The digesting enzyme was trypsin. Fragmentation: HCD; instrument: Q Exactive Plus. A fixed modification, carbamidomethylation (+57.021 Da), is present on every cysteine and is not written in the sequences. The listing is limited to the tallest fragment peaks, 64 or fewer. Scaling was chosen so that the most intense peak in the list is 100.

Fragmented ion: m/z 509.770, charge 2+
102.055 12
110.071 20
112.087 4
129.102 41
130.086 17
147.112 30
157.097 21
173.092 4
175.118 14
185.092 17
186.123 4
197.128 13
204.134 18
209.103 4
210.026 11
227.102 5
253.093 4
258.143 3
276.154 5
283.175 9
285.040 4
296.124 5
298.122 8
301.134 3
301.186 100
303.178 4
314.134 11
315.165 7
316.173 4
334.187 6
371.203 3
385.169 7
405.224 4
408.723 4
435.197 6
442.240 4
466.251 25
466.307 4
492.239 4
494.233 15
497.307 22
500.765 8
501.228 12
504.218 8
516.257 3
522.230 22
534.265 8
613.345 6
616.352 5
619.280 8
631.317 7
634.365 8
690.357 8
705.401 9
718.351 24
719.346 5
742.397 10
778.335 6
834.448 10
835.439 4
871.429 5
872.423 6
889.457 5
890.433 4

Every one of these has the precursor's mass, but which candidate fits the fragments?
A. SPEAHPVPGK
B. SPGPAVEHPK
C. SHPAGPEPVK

A, SPEAHPVPGK.

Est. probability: 99%
Fragment assignments: 301.186 y(3), 129.102 y(1)-H2O, 147.112 y(1), 466.251 y(9)^2, 718.351 b(7), 522.230 b(5), 497.307 y(5), 157.097 a(2), 110.071 imm(H), 204.134 y(2), 185.092 b(2), 130.086 y(1)-NH3, 494.233 a(5), 197.128 PV internal, 102.055 imm(E), 314.134 b(3), 834.448 y(8), 705.401 y(7), 283.175 y(3)-H2O, 500.765 prec-H2O^2, 634.365 y(6), 504.218 b(5)-H2O, 690.357 a(7), 619.280 b(6), 385.169 b(4), 631.317 PEAHPV internal, 872.423 b(9), 334.187 HPV internal, 435.197 PEAH internal, 227.102 PE internal, 296.124 b(3)-H2O, 209.103 AH internal, 408.723 y(8)-H2O^2, 186.123 y(2)-H2O, 405.224 AHPV internal